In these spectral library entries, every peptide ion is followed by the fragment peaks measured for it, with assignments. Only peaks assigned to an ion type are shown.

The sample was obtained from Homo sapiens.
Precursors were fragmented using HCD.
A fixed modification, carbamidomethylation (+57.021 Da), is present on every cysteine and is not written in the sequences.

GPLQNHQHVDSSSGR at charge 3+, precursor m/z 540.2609
110.072 12 Imm-H
127.087 40 a2
155.082 60 b2
175.119 8 y1
406.204 7 y4
422.698 13 y8 2+
456.727 35 b8 2+
488.907 12 y13 3+
493.234 68 y5
521.255 15 y14 3+
534.587 27 parent-NH3 3+
555.261 25 y10 2+
563.776 12 b10 2+
608.264 100 y6
612.283 32 y11 2+
667.310 26 y12-H2O 2+
667.798 77 y12-NH3 2+
676.310 31 y12 2+
707.335 45 y7
732.853 46 y13 2+
844.393 29 y8
972.462 13 y9
Est. probability: 0.99

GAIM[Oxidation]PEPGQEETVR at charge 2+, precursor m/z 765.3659
175.119 3 y1
199.108 3 PE-CO internal
214.155 1 a3
224.139 7 b3-H2O
227.102 2 PE internal
242.150 59 b3
245.096 3 M[Oxidation]P internal
261.126 2 IM[Oxidation] internal
283.139 2 PGQ internal
325.187 5 b4-CH4SO
374.139 6 M[Oxidation]PE internal
375.234 3 y3
389.184 13 b4
422.237 2 b5-CH4SO
458.230 14 y8 2+
487.253 5 y4-NH3
504.277 7 y4
551.281 3 b6-CH4SO
633.319 6 y5
733.363 10 parent-CH4SO 2+
818.403 3 y7
915.453 82 y8
1026.488 2 y9-H2O
1044.498 2 y9
1141.548 100 y10
Est. probability: 0.99

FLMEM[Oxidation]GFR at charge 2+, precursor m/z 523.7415
120.081 97 Imm-F
158.092 1 y1-NH3
175.118 10 y1
217.136 5 LM-CO internal
233.094 4 ME-CO internal
233.164 100 a2
245.131 1 LM internal
261.089 5 ME internal
261.159 33 b2
379.206 10 y3
393.666 6 y6 2+
450.208 4 y7 2+
462.245 13 y4-CH4SO
526.242 13 y4
591.287 22 y5-CH4SO
637.278 3 y5-H2O
655.285 30 y5
722.327 82 y6-CH4SO
786.325 69 y6
835.406 10 y7-CH4SO
899.409 10 y7
Est. probability: 0.99